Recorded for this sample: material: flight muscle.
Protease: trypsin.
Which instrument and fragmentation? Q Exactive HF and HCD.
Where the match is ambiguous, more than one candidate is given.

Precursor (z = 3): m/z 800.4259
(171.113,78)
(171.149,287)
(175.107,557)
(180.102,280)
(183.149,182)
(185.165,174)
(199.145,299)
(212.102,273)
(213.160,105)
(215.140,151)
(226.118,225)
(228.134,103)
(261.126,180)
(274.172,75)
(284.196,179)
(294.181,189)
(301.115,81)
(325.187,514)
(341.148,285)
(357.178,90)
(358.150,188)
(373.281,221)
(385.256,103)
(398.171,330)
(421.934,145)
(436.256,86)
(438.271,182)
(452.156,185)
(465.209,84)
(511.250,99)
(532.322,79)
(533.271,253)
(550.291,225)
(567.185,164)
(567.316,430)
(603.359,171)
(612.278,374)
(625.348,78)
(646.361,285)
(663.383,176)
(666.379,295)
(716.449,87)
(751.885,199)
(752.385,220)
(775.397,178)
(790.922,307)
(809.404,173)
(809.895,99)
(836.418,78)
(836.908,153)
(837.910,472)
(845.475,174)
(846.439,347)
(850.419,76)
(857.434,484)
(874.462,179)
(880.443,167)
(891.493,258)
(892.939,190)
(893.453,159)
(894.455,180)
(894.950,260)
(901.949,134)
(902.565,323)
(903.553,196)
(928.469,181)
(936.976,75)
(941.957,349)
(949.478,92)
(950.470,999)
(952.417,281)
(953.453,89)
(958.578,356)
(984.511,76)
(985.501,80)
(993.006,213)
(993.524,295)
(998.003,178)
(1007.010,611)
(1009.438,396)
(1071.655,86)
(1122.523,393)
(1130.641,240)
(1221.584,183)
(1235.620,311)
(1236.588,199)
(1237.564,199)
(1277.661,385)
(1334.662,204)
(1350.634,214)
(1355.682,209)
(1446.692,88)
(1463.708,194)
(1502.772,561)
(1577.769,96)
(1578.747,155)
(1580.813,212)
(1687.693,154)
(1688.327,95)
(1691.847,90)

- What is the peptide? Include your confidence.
  GPAPLNLEVPTHEFPNEGLLVVG
Probability correct: 99%

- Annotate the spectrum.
  175.107 [y2] | 226.118 [b3] | 274.172 [y3] | 284.196 [GLL internal] | 301.115 [NEG internal] | 325.187 [PLN internal] | 341.148 [PNE internal] | 357.178 [NLE internal] | 436.256 [b5] | 438.271 [PLNL internal] | 465.209 [PTHE internal] | 511.250 [PNEGL internal] | 533.271 [b6-17] | 550.291 [b6] | 567.316 [PLNLE internal] | 612.278 [PTHEF internal] | 646.361 [b7-17] | 663.383 [b7] | 666.379 [PLNLEV internal] | 751.885 [b14^2] | 752.385 [b14^2 M+1] | 775.397 [b8-17] | 857.434 [b16^2] | 874.462 [b9-17] | 891.493 [b9] | 941.957 [b18-17^2] | 950.470 [b18^2] | 998.003 [b19-18^2] | 1007.010 [b19^2] | 1355.682 [b13] | 1502.772 [b14]

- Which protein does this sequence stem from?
  Cytochrome b-c1 complex subunit Rieske, mitochondrial (RFeSP, Q9VQ29), residues 208 to 230.

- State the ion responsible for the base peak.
  Peak m/z 950.470 -> b18^2: the first 18 residues (GPAPLNLEVPTHEFPNEG), charge 2+.

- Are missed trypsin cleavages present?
  Zero missed sites.

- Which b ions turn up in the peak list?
  b3, b5, b6, b7, b9, b13, b14, b16, b18 and b19.